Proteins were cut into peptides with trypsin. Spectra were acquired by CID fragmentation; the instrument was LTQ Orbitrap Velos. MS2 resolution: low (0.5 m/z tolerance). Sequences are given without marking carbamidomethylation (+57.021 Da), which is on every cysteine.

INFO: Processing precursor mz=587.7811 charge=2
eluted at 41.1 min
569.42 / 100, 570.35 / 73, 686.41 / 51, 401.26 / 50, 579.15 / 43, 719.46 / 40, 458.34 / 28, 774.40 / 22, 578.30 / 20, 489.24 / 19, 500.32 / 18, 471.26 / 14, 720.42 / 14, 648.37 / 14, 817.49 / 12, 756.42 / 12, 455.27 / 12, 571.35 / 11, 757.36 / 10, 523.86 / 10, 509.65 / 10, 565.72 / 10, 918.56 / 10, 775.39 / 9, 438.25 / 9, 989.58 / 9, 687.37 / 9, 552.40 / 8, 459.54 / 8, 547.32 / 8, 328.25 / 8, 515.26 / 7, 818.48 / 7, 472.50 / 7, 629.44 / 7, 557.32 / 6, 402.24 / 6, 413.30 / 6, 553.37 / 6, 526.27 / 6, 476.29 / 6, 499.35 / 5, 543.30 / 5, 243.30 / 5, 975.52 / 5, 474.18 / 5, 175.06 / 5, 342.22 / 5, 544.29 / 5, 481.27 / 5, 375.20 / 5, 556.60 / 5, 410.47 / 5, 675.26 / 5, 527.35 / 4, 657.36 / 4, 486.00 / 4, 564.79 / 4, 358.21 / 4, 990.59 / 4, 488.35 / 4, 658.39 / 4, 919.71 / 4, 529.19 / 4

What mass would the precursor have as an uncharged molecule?
1173.548 Da; that is (m/z − 1.00728) times 2.

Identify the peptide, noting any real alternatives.
- AGQTMGEVPER - confident, 99%

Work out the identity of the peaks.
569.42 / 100 ?, 570.35 / 73 ?, 686.41 / 51 y6, 401.26 / 50 y3, 579.15 / 43 precursor-H2O++, 719.46 / 40 ?, 458.34 / 28 ?, 774.40 / 22 b8, 578.30 / 20 ?, 489.24 / 19 b5, 500.32 / 18 y4, 471.26 / 14 b5-H2O, 720.42 / 14 ?, 648.37 / 14 ?, 817.49 / 12 y7, 756.42 / 12 b8-H2O, 455.27 / 12 ?, 571.35 / 11 ?, 757.36 / 10 ?, 523.86 / 10 y9++, 509.65 / 10 ?, 565.72 / 10 ?, 918.56 / 10 y8, 775.39 / 9 b8 M+1, 438.25 / 9 ?, 989.58 / 9 ?, 687.37 / 9 y6 M+1, 552.40 / 8 y10++, 459.54 / 8 ?, 547.32 / 8 ?, 328.25 / 8 ?, 515.26 / 7 ?, 818.48 / 7 y7 M+1, 472.50 / 7 ?, 629.44 / 7 y5, 557.32 / 6 ?, 402.24 / 6 y3 M+1, 413.30 / 6 ?, 553.37 / 6 ?, 526.27 / 6 ?, 476.29 / 6 ?, 499.35 / 5 ?, 543.30 / 5 ?, 243.30 / 5 ?, 975.52 / 5 ?, 474.18 / 5 ?, 175.06 / 5 y1, 342.22 / 5 ?, 544.29 / 5 ?, 481.27 / 5 ?, 375.20 / 5 ?, 556.60 / 5 ?, 410.47 / 5 ?, 675.26 / 5 b7, 527.35 / 4 ?, 657.36 / 4 b7-H2O, 486.00 / 4 ?, 564.79 / 4 ?, 358.21 / 4 b4, 990.59 / 4 ?, 488.35 / 4 ?, 658.39 / 4 ?, 919.71 / 4 y8 M+1, 529.19 / 4 b6-NH3

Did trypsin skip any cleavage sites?
No.

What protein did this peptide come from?
histidine kinase (MXAN_6223, Q1CZ19), residues 267 to 277.